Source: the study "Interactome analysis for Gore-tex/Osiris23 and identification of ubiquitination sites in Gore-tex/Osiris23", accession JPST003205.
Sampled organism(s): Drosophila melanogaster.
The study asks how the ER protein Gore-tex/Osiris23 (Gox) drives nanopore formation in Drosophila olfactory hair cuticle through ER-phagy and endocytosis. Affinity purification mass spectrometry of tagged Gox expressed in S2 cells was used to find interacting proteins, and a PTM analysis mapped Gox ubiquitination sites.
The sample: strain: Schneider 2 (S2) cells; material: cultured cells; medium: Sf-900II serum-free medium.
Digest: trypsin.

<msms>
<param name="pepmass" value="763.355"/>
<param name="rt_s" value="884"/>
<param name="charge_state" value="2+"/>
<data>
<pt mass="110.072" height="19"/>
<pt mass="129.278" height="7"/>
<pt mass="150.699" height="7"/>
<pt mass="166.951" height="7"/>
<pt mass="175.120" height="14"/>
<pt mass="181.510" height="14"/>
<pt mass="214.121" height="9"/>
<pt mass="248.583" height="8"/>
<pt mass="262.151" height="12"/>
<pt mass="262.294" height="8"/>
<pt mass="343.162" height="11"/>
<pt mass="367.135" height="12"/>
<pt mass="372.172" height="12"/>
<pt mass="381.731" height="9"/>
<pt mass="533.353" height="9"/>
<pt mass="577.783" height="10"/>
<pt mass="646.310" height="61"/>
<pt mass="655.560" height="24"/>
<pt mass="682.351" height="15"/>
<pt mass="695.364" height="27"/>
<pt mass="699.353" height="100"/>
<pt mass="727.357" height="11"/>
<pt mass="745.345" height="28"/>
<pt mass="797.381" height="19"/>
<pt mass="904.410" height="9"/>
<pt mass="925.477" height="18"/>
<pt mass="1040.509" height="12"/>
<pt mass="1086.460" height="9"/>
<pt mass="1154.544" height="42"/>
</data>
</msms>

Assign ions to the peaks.
175.120,y1 +R
262.151,y2 +S
682.351,y6
797.381,y7 +D
925.477,y8 +K
1040.509,y9 +D
1154.544,y10 +N
577.783,y10 2+
646.310,y11 2+ +H
372.172,b3 +AYH
110.072,immonium H

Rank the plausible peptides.
AYHNDKDAVYSSR [almost certain]

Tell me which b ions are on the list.
b3.

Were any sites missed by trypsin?
The chain stayed uncut after K6, which makes 1.